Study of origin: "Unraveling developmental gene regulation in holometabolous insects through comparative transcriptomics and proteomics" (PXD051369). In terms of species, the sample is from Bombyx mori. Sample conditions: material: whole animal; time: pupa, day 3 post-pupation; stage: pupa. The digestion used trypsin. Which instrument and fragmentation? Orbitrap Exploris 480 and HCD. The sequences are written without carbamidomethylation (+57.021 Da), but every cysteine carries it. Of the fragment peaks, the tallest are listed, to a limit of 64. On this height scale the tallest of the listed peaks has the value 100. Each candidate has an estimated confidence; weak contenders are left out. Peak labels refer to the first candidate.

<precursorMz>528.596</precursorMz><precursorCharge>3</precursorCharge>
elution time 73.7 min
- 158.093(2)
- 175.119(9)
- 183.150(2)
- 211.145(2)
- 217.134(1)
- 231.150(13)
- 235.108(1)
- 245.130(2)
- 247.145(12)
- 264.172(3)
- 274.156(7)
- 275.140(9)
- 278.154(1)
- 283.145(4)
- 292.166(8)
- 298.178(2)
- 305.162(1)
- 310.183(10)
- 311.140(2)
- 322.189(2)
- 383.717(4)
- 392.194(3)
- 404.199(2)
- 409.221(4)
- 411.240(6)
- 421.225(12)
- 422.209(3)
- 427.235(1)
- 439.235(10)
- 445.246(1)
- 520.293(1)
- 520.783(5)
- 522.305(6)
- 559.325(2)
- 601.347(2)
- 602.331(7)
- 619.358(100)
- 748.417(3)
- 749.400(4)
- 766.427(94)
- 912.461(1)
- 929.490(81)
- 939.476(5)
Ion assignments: y1-NH3 = 158.09, y1 = 175.12
Candidates:
- ITPSYVAFTQDGER [about even]
Observed mass: 1582.766 Da
Probable co-eluting peptide: KYFPLSFR, charge 2, m/z 529.30; its peaks: b2 = 292.17, y2 = 322.19, y3 = 409.22, b3 = 439.24, y4 = 522.31, y5 = 619.36, y6 = 766.43, y7 = 929.49